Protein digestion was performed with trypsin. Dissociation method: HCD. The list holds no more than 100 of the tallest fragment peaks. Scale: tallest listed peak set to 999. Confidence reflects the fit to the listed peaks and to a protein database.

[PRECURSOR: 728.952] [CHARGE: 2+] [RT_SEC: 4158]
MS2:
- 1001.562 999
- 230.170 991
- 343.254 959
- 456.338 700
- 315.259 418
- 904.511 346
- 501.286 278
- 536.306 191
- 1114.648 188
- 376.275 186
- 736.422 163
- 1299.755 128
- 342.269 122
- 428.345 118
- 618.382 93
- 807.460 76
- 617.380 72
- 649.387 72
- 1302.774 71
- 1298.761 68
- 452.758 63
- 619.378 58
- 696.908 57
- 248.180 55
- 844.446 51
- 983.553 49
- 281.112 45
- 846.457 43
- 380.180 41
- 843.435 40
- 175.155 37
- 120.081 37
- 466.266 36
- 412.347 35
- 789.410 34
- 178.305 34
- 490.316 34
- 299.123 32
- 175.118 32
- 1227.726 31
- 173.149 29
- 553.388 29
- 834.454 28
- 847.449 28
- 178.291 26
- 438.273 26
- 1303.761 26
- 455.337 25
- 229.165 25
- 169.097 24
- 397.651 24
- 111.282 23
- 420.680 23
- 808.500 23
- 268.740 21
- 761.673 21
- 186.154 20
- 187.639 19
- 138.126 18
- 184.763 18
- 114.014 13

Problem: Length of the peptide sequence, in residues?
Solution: Number of residues: 9.

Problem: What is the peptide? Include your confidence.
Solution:
  [+229.1629]-ILPPASLC[+57.0215]K[+229.1629], 0.99

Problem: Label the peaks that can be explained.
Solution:
* 169.10 = int PA
* 230.17 = tag ion
* 315.26 = a1
* 343.25 = b1
* 376.28 = y1
* 428.35 = a2
* 452.76 = y6 2+
* 456.34 = b2
* 466.27 = int PPASL
* 501.29 = y7 2+
* 536.31 = y2
* 553.39 = b3
* 649.39 = y3
* 736.42 = y4
* 807.46 = y5
* 904.51 = y6
* 983.55 = y7-H2O
* 1001.56 = y7
* 1114.65 = y8